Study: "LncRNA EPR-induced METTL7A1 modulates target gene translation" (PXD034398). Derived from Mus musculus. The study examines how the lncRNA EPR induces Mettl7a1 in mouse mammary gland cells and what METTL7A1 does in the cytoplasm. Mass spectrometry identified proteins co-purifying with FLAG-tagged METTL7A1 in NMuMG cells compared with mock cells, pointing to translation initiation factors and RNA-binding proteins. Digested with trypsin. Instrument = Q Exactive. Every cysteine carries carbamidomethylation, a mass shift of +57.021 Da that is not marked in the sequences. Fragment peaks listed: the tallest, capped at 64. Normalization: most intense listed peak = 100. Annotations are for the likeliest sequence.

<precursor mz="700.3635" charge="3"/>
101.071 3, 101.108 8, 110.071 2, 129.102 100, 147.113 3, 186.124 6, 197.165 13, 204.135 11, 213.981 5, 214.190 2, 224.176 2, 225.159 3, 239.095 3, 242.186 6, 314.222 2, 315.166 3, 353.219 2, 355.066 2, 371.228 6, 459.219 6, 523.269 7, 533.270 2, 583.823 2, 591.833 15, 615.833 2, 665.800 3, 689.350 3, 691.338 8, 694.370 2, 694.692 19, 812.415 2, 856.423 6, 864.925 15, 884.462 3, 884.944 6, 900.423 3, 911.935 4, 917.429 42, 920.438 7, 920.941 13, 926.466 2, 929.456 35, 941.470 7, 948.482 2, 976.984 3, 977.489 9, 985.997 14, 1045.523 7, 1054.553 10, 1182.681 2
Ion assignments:
101.071 → immonium Q
101.108 → a1
129.102 → y1-H2O
147.113 → y1
186.124 → y2-H2O
204.135 → y2
214.190 → a2
224.176 → b2-H2O
225.159 → b2-NH3
242.186 → b2
315.166 → y3-NH3
353.219 → b3-H2O
371.228 → b3
459.219 → y9++
523.269 → y10++
533.270 → y5
591.833 → b11++
615.833 → y12++
691.338 → y7
694.370 → precursor-H2O+++
694.692 → precursor-NH3+++
856.423 → y17-NH3++
864.925 → y17++
884.462 → b17++
917.429 → y9
920.438 → y18-H2O++
920.941 → y18-NH3++
926.466 → b9
929.456 → y18++
948.482 → b18++
976.984 → b19++
977.489 → y19-NH3++
985.997 → y19++
1045.523 → y10
1054.553 → b10
Top candidate: KIEGAQNQGKKPEGTSNQGK
Conf.: very strong, 99%
Alternative assignments: none in contention
Modified residues: none | Molecular formula: C86H147N29O32 | Calculated monoisotopic mass: 2098.0767 Da | Matched intensity: 87% | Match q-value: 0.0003 | Protein's organism: Mus musculus | Observed mass: 2098.069 Da | Order not fixed by the main ion series: G4-Q8, P12-E13, G14-T15, S16-N17